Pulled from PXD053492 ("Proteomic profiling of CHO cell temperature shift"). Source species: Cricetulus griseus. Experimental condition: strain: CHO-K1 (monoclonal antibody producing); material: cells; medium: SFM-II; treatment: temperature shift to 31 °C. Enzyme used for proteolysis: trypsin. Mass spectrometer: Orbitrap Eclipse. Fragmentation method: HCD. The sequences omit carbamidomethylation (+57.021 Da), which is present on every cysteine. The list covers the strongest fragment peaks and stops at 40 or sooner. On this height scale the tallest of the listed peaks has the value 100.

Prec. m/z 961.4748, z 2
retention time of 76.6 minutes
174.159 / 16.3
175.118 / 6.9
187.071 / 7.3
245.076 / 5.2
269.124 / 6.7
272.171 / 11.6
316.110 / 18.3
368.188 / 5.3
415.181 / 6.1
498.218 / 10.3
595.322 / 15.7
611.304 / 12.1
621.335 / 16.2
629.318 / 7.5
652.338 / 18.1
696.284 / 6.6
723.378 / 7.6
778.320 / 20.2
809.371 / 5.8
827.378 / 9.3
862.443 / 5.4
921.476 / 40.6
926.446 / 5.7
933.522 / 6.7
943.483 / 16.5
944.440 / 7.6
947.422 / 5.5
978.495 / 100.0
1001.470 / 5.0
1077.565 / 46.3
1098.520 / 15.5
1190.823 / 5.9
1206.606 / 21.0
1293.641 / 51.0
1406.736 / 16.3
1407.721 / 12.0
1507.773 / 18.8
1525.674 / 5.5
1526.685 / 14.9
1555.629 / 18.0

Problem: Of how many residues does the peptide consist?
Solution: Residues: 19.

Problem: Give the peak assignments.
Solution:
  175.118 y1
  272.171 y2
  595.322 y5
  652.338 y6
  723.378 y7
  921.476 y9
  978.495 y10
  1077.565 y11
  1206.606 y12
  1293.641 y13
  1406.736 y14
  1507.773 y15
  187.071 b2
  316.110 b3
  415.181 b4
  629.318 b6
  944.440 b9
  1001.470 b10
  1098.520 b11
  498.218 b5-H2O
  611.304 b6-H2O
  827.378 b8-H2O
  926.446 b9-H2O
  245.076 int. DE

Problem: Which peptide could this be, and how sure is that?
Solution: ADEVTLSEVGPTAGPPEPR, 0.99

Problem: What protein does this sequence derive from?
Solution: Paralemmin-1 (H671_5g15072, A0A061I538), residues 249 to 267; it is shared, with other genes numbering 2.

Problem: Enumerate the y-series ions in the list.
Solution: y1, y2, y5, y6, y7, y9, y10, y11, y12, y13, y14 and y15.

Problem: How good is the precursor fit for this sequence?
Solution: Calc. m/z 961.4787, error -4.1 ppm.